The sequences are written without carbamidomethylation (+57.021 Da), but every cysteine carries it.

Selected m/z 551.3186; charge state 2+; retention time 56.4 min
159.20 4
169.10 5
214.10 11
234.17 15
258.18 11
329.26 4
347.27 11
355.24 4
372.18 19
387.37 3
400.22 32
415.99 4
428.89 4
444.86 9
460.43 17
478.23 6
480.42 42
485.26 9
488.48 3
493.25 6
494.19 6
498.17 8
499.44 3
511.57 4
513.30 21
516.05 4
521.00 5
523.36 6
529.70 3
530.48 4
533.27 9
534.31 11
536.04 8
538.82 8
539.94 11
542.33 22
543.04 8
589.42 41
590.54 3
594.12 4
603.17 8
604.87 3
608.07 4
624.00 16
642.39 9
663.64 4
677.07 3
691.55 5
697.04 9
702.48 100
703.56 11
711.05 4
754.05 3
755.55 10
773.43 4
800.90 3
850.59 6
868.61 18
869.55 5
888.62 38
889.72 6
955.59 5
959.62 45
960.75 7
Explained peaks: {"234.17": "y2 +SK", "347.27": "y3 +L", "460.43": "y4 +L", "589.42": "y5 +E", "702.48": "y6 +I", "888.62": "y7 +W", "444.86": "y7++", "959.62": "y8 +A", "480.42": "y8++", "516.05": "y9++ +A", "214.10": "b3 +AAA", "400.22": "b4 +W", "513.30": "b5 +I", "642.39": "b6 +E", "755.55": "b7 +L", "868.61": "b8 +L", "955.59": "b9 +S", "329.26": "y3-H2O", "850.59": "b8-H2O", "372.18": "a4", "542.33": "precursor-H2O++", "159.20": "W immonium", "590.54": "y5 13C", "703.56": "y6 13C", "869.55": "b8 13C", "889.72": "y7 13C", "960.75": "y8 13C"}
Rank 1: AAAWIELLSK
Confidence: 99%
Mods: none; Monoisotopic mass: 1100.6230 Da; Precursor mass error: -0.3 ppm; Share of listed intensity explained: 70%; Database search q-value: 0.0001; Source protein: Uncharacterized protein (Tb09.160.4750, Q38ET1); Residues: 479-488; Species: Trypanosoma brucei; Order taken from the database: none

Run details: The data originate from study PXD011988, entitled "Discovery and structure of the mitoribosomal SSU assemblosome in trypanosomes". Taxon: Trypanosoma brucei brucei TREU927. Sample conditions: strain: TREU927; material: affinity-purified mitoribosomal small subunit assembly intermediate. Protein digestion was performed with trypsin. The spectra were recorded on LTQ Orbitrap Elite. Fragment masses are of low resolution, good to about 0.5 m/z.